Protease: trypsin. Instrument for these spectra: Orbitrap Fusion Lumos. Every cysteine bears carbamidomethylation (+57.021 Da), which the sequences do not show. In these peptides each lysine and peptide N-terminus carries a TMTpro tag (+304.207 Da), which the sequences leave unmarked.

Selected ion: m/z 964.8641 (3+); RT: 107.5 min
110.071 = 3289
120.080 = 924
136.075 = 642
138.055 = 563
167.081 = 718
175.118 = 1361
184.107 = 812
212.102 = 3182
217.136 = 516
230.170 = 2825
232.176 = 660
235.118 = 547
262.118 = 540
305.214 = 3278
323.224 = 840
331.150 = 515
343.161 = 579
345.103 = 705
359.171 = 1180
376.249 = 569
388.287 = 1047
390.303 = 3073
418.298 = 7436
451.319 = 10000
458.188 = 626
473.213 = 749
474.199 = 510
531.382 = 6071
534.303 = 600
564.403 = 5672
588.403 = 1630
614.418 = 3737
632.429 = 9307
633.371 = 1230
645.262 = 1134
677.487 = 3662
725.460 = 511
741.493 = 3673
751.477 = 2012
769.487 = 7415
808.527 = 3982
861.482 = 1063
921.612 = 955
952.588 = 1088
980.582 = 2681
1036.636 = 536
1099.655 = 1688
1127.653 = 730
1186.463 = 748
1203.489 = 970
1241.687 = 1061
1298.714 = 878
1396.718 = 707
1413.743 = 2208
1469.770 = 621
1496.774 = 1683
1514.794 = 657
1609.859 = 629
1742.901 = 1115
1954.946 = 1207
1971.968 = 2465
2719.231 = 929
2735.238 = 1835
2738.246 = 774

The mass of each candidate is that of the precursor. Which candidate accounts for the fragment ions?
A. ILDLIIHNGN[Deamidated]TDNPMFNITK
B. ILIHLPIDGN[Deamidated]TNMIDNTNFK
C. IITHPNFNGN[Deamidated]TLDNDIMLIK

C. b and y ions that find a matching peak: 3 for A, 3 for B and 18 for C.

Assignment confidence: 95%
Close rivals: IITHPNFN[Deamidated]GNTLDNDIMLIK | 5%
Fragment assignments under the best match: 451.32 (y1 +K), 564.40 (y2 +I), 677.49 (y3 +L), 808.53 (y4 +M), 921.61 (y5 +I), 1036.64 (y6 +D), 418.30 (b1 +I), 531.38 (b2 +I), 632.43 (b3 +T), 769.49 (b4 +H), 980.58 (b6 +PN), 1127.65 (b7 +F), 1241.69 (b8 +N), 1298.71 (b9 +G), 1413.74 (b10 +N[Deamidated]), 1514.79 (b11 +T), 1742.90 (b13 +LD), 1971.97 (b15 +ND), 614.42 (b3-H2O), 751.48 (b4-H2O), 1396.72 (b10-NH3), 1496.77 (b11-H2O), 1609.86 (b12-H2O), 1954.95 (b15-NH3), 390.30 (a1), 741.49 (a4), 952.59 (a6), 1099.66 (a7), 184.11 (int. PN-CO), 212.10 (int. PN), 235.12 (int. HP), 262.12 (int. NF), 343.16 (int. LDN), 345.10 (int. DND), 359.17 (int. PNF), 458.19 (int. LDND), 473.21 (int. PNFN), 474.20 (int. NDIM), 645.26 (int. PNFNGN[Deamidated]), 110.07 (immonium H), 120.08 (immonium F), 305.21 (intact tag)